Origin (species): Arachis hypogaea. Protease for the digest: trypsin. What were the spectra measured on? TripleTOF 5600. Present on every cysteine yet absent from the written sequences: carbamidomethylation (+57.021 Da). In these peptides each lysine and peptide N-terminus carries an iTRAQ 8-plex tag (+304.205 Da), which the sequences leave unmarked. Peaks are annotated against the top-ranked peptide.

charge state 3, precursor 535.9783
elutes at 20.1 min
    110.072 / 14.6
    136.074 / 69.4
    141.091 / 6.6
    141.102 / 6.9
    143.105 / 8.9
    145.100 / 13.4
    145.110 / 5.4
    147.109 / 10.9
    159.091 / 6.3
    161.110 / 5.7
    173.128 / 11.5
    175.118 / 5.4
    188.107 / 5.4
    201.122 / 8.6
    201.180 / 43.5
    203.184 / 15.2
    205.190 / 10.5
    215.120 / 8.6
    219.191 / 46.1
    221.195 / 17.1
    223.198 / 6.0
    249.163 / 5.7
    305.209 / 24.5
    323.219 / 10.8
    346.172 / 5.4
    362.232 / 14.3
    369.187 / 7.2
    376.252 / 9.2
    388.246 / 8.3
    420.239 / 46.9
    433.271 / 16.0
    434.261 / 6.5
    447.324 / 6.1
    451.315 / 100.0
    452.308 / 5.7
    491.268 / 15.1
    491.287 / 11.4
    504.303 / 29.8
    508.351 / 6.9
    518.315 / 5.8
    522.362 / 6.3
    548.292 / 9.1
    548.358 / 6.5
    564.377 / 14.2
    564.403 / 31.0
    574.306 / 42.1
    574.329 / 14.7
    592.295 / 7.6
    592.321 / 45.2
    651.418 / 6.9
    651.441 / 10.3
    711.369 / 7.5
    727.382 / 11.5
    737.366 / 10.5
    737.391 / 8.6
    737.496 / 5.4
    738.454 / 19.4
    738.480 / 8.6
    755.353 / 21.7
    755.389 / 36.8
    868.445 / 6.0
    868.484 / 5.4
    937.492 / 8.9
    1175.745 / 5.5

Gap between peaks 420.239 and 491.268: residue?
Observed 71.029, residue mass 71.037, matched to alanine (A).

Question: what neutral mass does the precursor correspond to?
Neutral mass = 3 × (m/z − 1.00728) = 1604.913 Da.

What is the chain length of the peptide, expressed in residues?
The peptide has 9 residues.

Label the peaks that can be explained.
ion	m/z
y1	451.32
y2	564.40
y3	651.44
y4	738.45
b1	420.24
b2	491.27
b3	592.32
b4	755.39
b5	868.48
b3-H2O	574.31
b4-H2O	737.37
b6-H2O	937.49
internal LS-CO	173.13
internal LS	201.12
Imm-Y	136.07

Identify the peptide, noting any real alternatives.
DATYLSSLK (very strong)

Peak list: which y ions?
y1, y2, y3 and y4.

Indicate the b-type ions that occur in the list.
b1, b2, b3, b4 and b5.

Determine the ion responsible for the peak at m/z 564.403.
The signal at m/z 564.403 is annotated y2: the last 2 residues (LK), charge 1+.

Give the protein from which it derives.
dihydropyrimidinase (Ahy_A07g031496, A0A445C471), residues 518 to 526.